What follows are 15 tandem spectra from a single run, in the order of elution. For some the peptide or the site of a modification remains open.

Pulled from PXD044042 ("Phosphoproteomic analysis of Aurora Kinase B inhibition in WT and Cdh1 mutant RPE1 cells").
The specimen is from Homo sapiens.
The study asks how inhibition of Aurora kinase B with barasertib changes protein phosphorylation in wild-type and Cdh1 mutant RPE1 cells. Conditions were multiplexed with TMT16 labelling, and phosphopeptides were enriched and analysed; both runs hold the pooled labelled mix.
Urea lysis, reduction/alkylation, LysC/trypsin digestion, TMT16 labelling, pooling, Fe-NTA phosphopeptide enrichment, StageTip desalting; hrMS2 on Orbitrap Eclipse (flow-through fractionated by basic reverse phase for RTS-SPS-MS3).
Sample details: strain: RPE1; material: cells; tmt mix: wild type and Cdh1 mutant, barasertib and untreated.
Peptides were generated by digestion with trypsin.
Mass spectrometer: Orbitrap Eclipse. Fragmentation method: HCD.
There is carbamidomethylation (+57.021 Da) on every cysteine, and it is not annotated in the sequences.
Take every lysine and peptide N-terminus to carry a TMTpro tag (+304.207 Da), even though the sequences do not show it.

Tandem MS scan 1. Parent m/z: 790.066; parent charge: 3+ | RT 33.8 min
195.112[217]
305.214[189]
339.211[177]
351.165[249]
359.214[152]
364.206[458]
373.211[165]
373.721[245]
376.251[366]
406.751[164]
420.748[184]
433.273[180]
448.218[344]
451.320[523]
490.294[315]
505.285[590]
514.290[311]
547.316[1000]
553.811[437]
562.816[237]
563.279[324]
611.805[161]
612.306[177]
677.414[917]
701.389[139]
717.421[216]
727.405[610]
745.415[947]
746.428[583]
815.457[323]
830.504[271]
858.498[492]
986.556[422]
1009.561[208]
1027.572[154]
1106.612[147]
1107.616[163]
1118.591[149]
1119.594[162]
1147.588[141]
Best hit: AGGGPTLQCPPPSS(ph)PEK
Assignment confidence: strong, 95%
Labelled peaks:
m/z 195.112: internal-PP
m/z 305.214: whole tag
m/z 339.211: y3^2+
m/z 373.721: y4-H3PO4^2+
m/z 376.251: b1
m/z 433.273: b2
m/z 451.320: y1
m/z 490.294: b3
m/z 514.290: y7-H3PO4^2+
m/z 547.316: b4
m/z 562.816: y8-H3PO4^2+
m/z 563.279: y7^2+
m/z 611.805: y8^2+
m/z 612.306: y8^2+ isotope
m/z 677.414: y3
m/z 717.421: a6
m/z 727.405: b6-H2O
m/z 745.415: b6
m/z 830.504: a7
m/z 858.498: b7
m/z 986.556: b8
m/z 1027.572: y7-H3PO4

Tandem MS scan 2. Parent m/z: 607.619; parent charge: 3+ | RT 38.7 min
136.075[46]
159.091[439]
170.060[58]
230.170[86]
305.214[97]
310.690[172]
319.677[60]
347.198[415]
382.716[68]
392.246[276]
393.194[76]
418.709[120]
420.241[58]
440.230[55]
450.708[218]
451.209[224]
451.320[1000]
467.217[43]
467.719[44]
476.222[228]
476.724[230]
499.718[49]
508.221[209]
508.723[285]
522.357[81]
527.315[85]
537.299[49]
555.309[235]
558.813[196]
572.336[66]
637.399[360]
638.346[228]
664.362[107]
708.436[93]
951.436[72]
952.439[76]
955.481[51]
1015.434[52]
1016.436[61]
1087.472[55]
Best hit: SYT(ph)M(ox)DDAWK
Assignment confidence: very strong, 99%
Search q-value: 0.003
Labelled peaks:
m/z 136.075: imm Y
m/z 159.091: imm W
m/z 305.214: whole tag
m/z 310.690: y2-NH3^2+
m/z 392.246: b1
m/z 451.320: y1
m/z 527.315: a2
m/z 537.299: b2-H2O
m/z 555.309: b2
m/z 637.399: y2
m/z 638.346: b3-H3PO4
m/z 708.436: y3
m/z 1015.434: b6-H3PO4
m/z 1016.436: b6-H3PO4 isotope

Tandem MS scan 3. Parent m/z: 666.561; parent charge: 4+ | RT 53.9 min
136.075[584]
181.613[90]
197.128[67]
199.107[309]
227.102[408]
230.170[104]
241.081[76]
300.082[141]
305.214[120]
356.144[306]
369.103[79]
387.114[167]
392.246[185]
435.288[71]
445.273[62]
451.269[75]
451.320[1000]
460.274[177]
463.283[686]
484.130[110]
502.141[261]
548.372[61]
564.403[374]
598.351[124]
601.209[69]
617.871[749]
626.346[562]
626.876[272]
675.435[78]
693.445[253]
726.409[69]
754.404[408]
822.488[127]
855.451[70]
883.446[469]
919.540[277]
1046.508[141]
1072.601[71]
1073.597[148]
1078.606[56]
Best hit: SAYQEYDSDS(ph)DVPEELK
Assignment confidence: weak, 50%
Also possible: SAYQEYDS(ph)DSDVPEELK, weak, 50%
Labelled peaks, taking the likeliest candidate:
m/z 136.075: imm Y
m/z 197.128: internal-VP
m/z 199.107: internal-PE-CO
m/z 227.102: internal-PE
m/z 305.214: whole tag
m/z 356.144: internal-PEE
m/z 392.246: b1
m/z 435.288: a2
m/z 445.273: b2-H2O
m/z 451.269: y5-H2O^2+
m/z 451.320: y1
m/z 460.274: y5^2+
m/z 463.283: b2
m/z 564.403: y2
m/z 598.351: a3
m/z 626.346: b3
m/z 675.435: y3-H2O
m/z 693.445: y3
m/z 726.409: a4
m/z 754.404: b4
m/z 822.488: y4
m/z 855.451: a5
m/z 883.446: b5
m/z 919.540: y5
m/z 1046.508: b6

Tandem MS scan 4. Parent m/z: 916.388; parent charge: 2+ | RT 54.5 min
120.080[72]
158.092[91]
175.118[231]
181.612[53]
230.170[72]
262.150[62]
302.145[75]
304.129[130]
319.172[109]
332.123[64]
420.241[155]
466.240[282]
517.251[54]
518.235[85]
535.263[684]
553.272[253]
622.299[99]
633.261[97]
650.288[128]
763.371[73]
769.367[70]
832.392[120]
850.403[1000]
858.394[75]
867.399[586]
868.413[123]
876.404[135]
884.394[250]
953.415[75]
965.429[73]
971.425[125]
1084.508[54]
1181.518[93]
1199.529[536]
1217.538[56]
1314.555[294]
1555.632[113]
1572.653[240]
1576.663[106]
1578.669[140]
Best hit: DDSFDSLDS(ph)FGSR
Assignment confidence: moderate, 65%
Also possible: DDSFDS(ph)LDSFGSR, very weak, 30%
Labelled peaks, taking the likeliest candidate:
m/z 120.080: imm F
m/z 158.092: y1-NH3
m/z 175.118: y1
m/z 262.150: y2
m/z 302.145: y3-NH3
m/z 319.172: y3
m/z 420.241: b1
m/z 466.240: y4
m/z 535.263: b2
m/z 622.299: b3
m/z 650.288: y6-H3PO4
m/z 763.371: y7-H3PO4
m/z 769.367: b4
m/z 850.403: y8-H3PO4
m/z 867.399: prec-H3PO4^2+
m/z 884.394: b5
m/z 953.415: b6-H2O
m/z 965.429: y9-H3PO4
m/z 971.425: b6
m/z 1084.508: b7
m/z 1181.518: b8-H2O
m/z 1199.529: b8
m/z 1314.555: y12-H3PO4

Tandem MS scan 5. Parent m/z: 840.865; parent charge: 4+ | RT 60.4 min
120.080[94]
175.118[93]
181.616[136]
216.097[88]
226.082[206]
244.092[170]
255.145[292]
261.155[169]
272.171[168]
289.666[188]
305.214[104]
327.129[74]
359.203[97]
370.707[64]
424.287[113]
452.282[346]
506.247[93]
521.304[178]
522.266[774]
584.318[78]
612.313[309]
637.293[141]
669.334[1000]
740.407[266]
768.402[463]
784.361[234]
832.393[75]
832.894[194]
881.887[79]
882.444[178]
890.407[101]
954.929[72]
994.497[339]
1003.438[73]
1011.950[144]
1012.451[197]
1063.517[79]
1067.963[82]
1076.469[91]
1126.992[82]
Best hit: FCGVNETENEDNTNRDS(ph)PIFDYSPR
Assignment confidence: strong, 95%
Labelled peaks:
m/z 120.080: imm F
m/z 175.118: y1
m/z 216.097: internal-NT
m/z 226.082: internal-NE-H2O
m/z 244.092: internal-NE
m/z 255.145: y2-NH3
m/z 272.171: y2
m/z 305.214: whole tag
m/z 359.203: y3
m/z 424.287: a1
m/z 452.282: b1
m/z 522.266: y4
m/z 584.318: a2
m/z 612.313: b2
m/z 637.293: y5
m/z 669.334: b3
m/z 740.407: a4
m/z 768.402: b4
m/z 784.361: y6
m/z 832.393: y14-H3PO4^2+
m/z 882.444: b5
m/z 994.497: y8
m/z 1063.517: y9-H3PO4

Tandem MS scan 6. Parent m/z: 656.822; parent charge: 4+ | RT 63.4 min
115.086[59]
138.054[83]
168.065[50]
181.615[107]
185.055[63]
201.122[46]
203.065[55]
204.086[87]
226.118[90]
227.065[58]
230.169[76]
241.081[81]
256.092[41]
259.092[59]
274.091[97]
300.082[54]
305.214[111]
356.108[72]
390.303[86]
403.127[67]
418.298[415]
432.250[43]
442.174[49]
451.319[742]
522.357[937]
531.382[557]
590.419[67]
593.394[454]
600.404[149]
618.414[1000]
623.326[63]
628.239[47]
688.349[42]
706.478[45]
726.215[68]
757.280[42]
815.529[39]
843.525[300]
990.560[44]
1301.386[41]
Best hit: LLSPQM(ox)S(ph)GEEEDSDLAAK
Assignment confidence: strong, 85%
Also possible: LLSPQM(ox)SGEEEDS(ph)DLAAK, very weak, 15%
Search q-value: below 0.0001
Labelled peaks, taking the likeliest candidate:
m/z 185.055: internal-DS-H2O
m/z 201.122: internal-LS
m/z 203.065: internal-DS
m/z 226.118: internal-PQ
m/z 241.081: internal-EE-H2O
m/z 259.092: internal-EE
m/z 305.214: whole tag
m/z 390.303: a1
m/z 418.298: b1
m/z 451.319: y1
m/z 522.357: y2
m/z 531.382: b2
m/z 590.419: a3
m/z 593.394: y3
m/z 600.404: b3-H2O
m/z 618.414: b3
m/z 706.478: y4
m/z 726.215: internal-PQM(ox)S(ph)GE
m/z 815.529: a5
m/z 843.525: b5
m/z 990.560: b6

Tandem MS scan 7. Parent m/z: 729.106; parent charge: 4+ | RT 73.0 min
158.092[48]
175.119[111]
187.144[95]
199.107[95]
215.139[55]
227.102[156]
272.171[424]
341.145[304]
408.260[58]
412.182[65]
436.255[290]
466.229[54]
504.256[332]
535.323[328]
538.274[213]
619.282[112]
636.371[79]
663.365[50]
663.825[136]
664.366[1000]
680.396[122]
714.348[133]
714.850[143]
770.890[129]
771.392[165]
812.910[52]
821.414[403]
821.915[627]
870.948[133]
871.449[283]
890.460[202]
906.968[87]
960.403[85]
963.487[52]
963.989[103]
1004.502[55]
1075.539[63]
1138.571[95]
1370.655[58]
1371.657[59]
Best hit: MVEPENAVTITPLRPEDDYS(ph)PR
Assignment confidence: very strong, 99%
Labelled peaks:
m/z 158.092: y1-NH3
m/z 175.119: y1
m/z 187.144: internal-TI-CO
m/z 199.107: internal-TP
m/z 215.139: internal-TI
m/z 227.102: internal-EP
m/z 272.171: y2
m/z 341.145: internal-PEN
m/z 408.260: a1
m/z 412.182: internal-PENA
m/z 436.255: b1
m/z 504.256: y4-H3PO4
m/z 535.323: b2
m/z 619.282: y5-H3PO4
m/z 636.371: a3
m/z 663.825: y11-H3PO4^2+
m/z 664.366: b3
m/z 714.348: y12-H3PO4^2+
m/z 714.850: y12-H3PO4^2+ isotope
m/z 770.890: y13-H3PO4^2+
m/z 771.392: y13-H3PO4^2+ isotope
m/z 821.414: y14-H3PO4^2+
m/z 821.915: y14-H3PO4^2+ isotope
m/z 870.948: y15-H3PO4^2+
m/z 890.460: b5
m/z 960.403: y8-H3PO4
m/z 963.487: y17-H3PO4^2+
m/z 963.989: y17-H3PO4^2+ isotope
m/z 1004.502: b6
m/z 1075.539: b7

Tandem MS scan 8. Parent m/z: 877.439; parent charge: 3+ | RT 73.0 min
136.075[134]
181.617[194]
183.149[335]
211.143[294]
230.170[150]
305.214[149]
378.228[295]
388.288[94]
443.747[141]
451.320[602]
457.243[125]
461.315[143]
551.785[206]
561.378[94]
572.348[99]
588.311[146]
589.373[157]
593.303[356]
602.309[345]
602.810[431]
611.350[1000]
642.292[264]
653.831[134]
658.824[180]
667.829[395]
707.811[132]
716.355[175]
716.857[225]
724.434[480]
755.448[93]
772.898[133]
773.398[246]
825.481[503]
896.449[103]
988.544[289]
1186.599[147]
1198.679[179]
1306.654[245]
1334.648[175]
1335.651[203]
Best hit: RQPS(ph)MSETMPLYTLCK
Assignment confidence: very strong, 98%
Labelled peaks:
m/z 136.075: imm Y
m/z 183.149: internal-PL-CO
m/z 211.143: internal-PL
m/z 305.214: whole tag
m/z 378.228: b4-H3PO4^2+
m/z 443.747: b5-H3PO4^2+
m/z 451.320: y1
m/z 461.315: b1
m/z 551.785: b7-H3PO4^2+
m/z 561.378: a2
m/z 572.348: b2-NH3
m/z 589.373: b2
m/z 602.309: b8-H3PO4^2+
m/z 602.810: b8-H3PO4^2+ isotope
m/z 611.350: y2
m/z 642.292: b8-H2O^2+
m/z 667.829: b9-H3PO4^2+
m/z 707.811: b9-H2O^2+
m/z 716.355: b10-H3PO4^2+
m/z 716.857: b10-H3PO4^2+ isotope
m/z 724.434: y3
m/z 755.448: b4-H3PO4
m/z 772.898: b11-H3PO4^2+
m/z 773.398: b11-H3PO4^2+ isotope
m/z 825.481: y4
m/z 988.544: y5
m/z 1198.679: y7
m/z 1334.648: b9-H3PO4
m/z 1335.651: b9-H3PO4 isotope

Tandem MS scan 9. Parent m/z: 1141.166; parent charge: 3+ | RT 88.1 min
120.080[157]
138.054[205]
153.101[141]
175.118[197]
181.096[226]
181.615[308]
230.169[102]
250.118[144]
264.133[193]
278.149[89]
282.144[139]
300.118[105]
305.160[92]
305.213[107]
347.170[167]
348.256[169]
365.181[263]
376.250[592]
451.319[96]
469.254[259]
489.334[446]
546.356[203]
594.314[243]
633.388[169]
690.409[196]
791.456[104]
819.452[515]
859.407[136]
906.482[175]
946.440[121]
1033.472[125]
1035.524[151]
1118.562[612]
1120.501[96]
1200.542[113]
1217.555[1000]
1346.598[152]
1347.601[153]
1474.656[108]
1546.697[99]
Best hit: AIGSGESET(ph)PPST(ph)PTAQEPSSSGGFEFFR
Assignment confidence: weak, 55%
Also possible: AIGSGESET(ph)PPS(ph)TPTAQEPSSSGGFEFFR, very weak, 25%; AIGSGESET(ph)PPSTPT(ph)AQEPSSSGGFEFFR, very weak, 15%
Labelled peaks, taking the likeliest candidate:
m/z 120.080: imm F
m/z 175.118: y1
m/z 264.133: internal-PPS-H2O
m/z 282.144: internal-PPS
m/z 305.160: y2-NH3
m/z 305.213: whole tag
m/z 348.256: a1
m/z 376.250: b1
m/z 469.254: y3
m/z 489.334: b2
m/z 546.356: b3
m/z 633.388: b4
m/z 690.409: b5
m/z 791.456: a6
m/z 819.452: b6
m/z 859.407: y7
m/z 906.482: b7
m/z 946.440: y8
m/z 1033.472: y9
m/z 1035.524: b8
m/z 1118.562: b9-H3PO4
m/z 1120.501: y10
m/z 1217.555: y11
m/z 1346.598: y12
m/z 1347.601: y12 isotope
m/z 1474.656: y13

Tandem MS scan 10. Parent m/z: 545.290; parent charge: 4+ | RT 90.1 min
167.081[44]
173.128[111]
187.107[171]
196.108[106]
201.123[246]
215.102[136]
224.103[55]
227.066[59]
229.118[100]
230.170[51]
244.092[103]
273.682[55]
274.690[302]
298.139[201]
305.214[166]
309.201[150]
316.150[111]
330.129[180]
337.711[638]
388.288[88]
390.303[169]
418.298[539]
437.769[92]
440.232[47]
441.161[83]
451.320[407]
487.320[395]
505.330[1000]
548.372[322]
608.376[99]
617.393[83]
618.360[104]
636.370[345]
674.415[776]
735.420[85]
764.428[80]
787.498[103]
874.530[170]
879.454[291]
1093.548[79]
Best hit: ISMQDVDLSLGS(ph)PK
Assignment confidence: very strong, 99%
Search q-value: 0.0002
Labelled peaks:
m/z 173.128: internal-LS-CO
m/z 187.107: internal-DV-CO
m/z 201.123: internal-LS
m/z 215.102: internal-DV
m/z 229.118: internal-DL
m/z 244.092: internal-QD
m/z 274.690: y2^2+
m/z 298.139: internal-DLS-H2O
m/z 305.214: whole tag
m/z 309.201: y3-H3PO4^2+
m/z 316.150: internal-DLS
m/z 330.129: internal-DVD
m/z 337.711: y4-H3PO4^2+
m/z 390.303: a1
m/z 418.298: b1
m/z 437.769: y6-H3PO4^2+
m/z 451.320: y1
m/z 487.320: b2-H2O
m/z 505.330: b2
m/z 548.372: y2
m/z 608.376: a3
m/z 617.393: y3-H3PO4
m/z 618.360: b3-H2O
m/z 636.370: b3
m/z 674.415: y4-H3PO4
m/z 764.428: b4
m/z 787.498: y5-H3PO4
m/z 874.530: y6-H3PO4
m/z 879.454: b5
m/z 1093.548: b7

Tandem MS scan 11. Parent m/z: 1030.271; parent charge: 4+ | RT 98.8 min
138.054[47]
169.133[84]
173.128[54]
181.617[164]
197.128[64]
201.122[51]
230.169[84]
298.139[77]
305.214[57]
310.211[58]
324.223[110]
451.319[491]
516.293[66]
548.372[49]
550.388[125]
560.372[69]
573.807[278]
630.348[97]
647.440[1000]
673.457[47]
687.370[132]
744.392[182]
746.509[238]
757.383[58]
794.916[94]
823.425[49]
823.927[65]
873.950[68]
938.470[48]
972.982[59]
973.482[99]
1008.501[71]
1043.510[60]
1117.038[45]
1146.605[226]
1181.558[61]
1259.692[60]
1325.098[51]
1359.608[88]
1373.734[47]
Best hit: RAEQIEDINNTGTES(ph)ASEEGDDSLLITVVPVK
Assignment confidence: moderate, 80%
Labelled peaks:
m/z 169.133: internal-VP-CO
m/z 173.128: internal-SL-CO
m/z 197.128: internal-VP
m/z 201.122: internal-SL
m/z 305.214: whole tag
m/z 324.223: y3^2+
m/z 451.319: y1
m/z 516.293: b6^2+
m/z 550.388: y2
m/z 573.807: b7^2+
m/z 630.348: b8^2+
m/z 647.440: y3
m/z 687.370: b9^2+
m/z 744.392: b10^2+
m/z 746.509: y4
m/z 794.916: b11^2+
m/z 823.425: b12^2+
m/z 823.927: b12^2+ isotope
m/z 873.950: b13^2+
m/z 938.470: b14^2+
m/z 972.982: b15-H3PO4^2+
m/z 973.482: b15-H3PO4^2+ isotope
m/z 1008.501: b16-H3PO4^2+
m/z 1146.605: b7
m/z 1259.692: b8
m/z 1373.734: b9

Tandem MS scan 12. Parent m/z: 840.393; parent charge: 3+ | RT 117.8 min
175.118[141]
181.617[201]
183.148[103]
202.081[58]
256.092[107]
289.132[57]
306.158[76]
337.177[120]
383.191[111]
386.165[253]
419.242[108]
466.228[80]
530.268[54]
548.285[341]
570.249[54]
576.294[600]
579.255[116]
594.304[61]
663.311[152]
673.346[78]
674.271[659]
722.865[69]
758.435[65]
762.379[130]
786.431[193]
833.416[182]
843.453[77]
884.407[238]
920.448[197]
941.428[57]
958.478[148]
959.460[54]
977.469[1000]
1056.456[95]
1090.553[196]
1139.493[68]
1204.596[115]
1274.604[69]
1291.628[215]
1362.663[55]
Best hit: SS(ph)DPLGDTASNLGSAVDELMR
Assignment confidence: moderate, 75%
Also possible: S(ph)SDPLGDTASNLGSAVDELMR, very weak, 25%
Labelled peaks, taking the likeliest candidate:
m/z 175.118: y1
m/z 202.081: internal-SN
m/z 289.132: y2-NH3
m/z 306.158: y2
m/z 383.191: internal-DPLG
m/z 419.242: y3
m/z 548.285: y4
m/z 576.294: b3-H3PO4
m/z 663.311: y5
m/z 673.346: b4-H3PO4
m/z 674.271: b3
m/z 762.379: y6
m/z 786.431: b5-H3PO4
m/z 833.416: y7
m/z 843.453: b6-H3PO4
m/z 884.407: b5
m/z 920.448: y8
m/z 941.428: b6
m/z 958.478: b7-H3PO4
m/z 959.460: y9-H2O
m/z 977.469: y9
m/z 1056.456: b7
m/z 1090.553: y10
m/z 1139.493: b8-H2O
m/z 1204.596: y11
m/z 1274.604: y12-NH3
m/z 1291.628: y12
m/z 1362.663: y13

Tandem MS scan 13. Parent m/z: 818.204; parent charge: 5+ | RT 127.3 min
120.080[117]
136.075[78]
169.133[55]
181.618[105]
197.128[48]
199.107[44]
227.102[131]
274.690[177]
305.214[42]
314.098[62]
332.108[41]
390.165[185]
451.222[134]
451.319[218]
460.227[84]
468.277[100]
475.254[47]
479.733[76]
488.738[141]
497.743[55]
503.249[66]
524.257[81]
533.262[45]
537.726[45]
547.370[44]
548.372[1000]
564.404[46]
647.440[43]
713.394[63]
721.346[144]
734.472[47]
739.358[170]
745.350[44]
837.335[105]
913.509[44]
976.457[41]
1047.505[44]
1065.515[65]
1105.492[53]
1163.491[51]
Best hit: YSS(ph)DPTGALTEDSIDDTFLPVPEYINQSVPK
Assignment confidence: very weak, 30%
Also possible: YS(ph)SDPTGALTEDSIDDTFLPVPEYINQSVPK, very weak, 25%
Labelled peaks, taking the likeliest candidate:
m/z 120.080: imm F
m/z 136.075: imm Y
m/z 169.133: internal-PV-CO
m/z 197.128: internal-PV
m/z 199.107: internal-PT
m/z 227.102: internal-PE
m/z 274.690: y2^2+
m/z 305.214: whole tag
m/z 314.098: internal-EDS-H2O
m/z 332.108: internal-EDS
m/z 390.165: internal-PEY
m/z 451.319: y1
m/z 468.277: b1
m/z 503.249: internal-PEYI
m/z 548.372: y2
m/z 647.440: y3
m/z 734.472: y4
m/z 739.358: b4-H3PO4
m/z 745.350: internal-PEYINQ
m/z 837.335: b4
m/z 1065.515: b8-H3PO4
m/z 1163.491: b8

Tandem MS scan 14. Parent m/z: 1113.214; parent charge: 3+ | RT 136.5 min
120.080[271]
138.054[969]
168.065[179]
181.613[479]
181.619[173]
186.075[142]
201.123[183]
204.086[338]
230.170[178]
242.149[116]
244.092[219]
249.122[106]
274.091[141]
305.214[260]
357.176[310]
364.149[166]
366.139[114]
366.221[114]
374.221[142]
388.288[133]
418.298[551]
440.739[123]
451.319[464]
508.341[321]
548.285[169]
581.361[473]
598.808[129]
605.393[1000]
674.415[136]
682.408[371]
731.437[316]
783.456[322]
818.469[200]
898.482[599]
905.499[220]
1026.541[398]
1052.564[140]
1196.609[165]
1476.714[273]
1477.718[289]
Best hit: LYTTDQSTFDILQDLEFSSGS(ph)PGK
Assignment confidence: very strong, 99%
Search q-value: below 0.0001
Labelled peaks:
m/z 120.080: imm F
m/z 242.149: internal-LQ
m/z 244.092: internal-DQ
m/z 249.122: internal-TF
m/z 305.214: whole tag
m/z 357.176: internal-LQD
m/z 364.149: internal-TFD
m/z 366.221: y5-H3PO4^2+
m/z 418.298: b1
m/z 451.319: y1
m/z 508.341: y2
m/z 581.361: b2
m/z 605.393: y3
m/z 674.415: y4-H3PO4
m/z 682.408: b3
m/z 731.437: y5-H3PO4
m/z 783.456: b4
m/z 818.469: y6-H3PO4
m/z 898.482: b5
m/z 905.499: y7-H3PO4
m/z 1026.541: b6
m/z 1052.564: y8-H3PO4
m/z 1196.609: b8-H2O
m/z 1476.714: b10
m/z 1477.718: b10 isotope

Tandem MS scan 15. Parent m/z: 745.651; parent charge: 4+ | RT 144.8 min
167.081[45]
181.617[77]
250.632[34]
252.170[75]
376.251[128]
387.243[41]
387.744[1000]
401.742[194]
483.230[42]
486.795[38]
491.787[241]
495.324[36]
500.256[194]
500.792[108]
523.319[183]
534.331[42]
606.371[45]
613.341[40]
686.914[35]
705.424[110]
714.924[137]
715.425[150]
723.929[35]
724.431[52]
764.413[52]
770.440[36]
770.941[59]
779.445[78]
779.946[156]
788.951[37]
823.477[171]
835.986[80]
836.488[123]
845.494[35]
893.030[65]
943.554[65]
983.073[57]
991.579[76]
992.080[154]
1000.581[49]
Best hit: AFLS(ph)PPTLLEGPLRLS(ph)PLLPGGGGR
Assignment confidence: strong, 90%
Labelled peaks:
m/z 250.632: y6^2+
m/z 376.251: b1
m/z 483.230: y6-NH3
m/z 495.324: a2
m/z 500.256: y6
m/z 523.319: b2
m/z 613.341: y7
m/z 705.424: b4-H3PO4
m/z 714.924: y15-H3PO4^2+
m/z 715.425: y15-H3PO4^2+ isotope
m/z 779.445: y16-H3PO4^2+
m/z 823.477: y9
m/z 835.986: y17-H3PO4^2+
m/z 836.488: y17-H3PO4^2+ isotope
m/z 991.579: y20-H3PO4^2+
m/z 992.080: y20-H3PO4^2+ isotope
m/z 1000.581: b7-H3PO4